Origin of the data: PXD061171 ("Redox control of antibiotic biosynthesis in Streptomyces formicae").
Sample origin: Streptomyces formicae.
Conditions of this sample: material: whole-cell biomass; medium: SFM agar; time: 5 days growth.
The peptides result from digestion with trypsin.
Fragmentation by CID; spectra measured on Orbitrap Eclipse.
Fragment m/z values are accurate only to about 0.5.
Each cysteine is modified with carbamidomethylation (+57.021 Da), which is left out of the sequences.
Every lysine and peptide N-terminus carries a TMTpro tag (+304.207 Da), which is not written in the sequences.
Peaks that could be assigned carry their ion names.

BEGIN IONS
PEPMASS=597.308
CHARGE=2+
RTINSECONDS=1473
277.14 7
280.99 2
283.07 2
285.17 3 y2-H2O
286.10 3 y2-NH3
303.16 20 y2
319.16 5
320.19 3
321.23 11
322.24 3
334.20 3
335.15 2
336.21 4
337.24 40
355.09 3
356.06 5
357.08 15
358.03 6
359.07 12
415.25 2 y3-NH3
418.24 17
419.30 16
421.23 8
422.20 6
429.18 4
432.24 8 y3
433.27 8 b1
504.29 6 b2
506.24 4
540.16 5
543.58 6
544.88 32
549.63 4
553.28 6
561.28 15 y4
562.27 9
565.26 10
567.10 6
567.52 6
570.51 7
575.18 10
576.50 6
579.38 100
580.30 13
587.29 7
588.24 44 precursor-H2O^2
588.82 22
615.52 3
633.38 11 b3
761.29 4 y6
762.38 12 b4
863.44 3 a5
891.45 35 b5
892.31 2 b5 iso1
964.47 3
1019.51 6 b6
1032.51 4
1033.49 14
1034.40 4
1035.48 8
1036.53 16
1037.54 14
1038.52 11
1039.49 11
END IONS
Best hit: QAEEEQR
Assignment confidence: near certain
PTMs: only the fixed ones
Formula: C42[13C]7H81N13[15N]2O19
Calculated monoisotopic mass: 1192.6009 Da
Matched intensity: 26%
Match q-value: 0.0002
Organism: Streptomyces formicae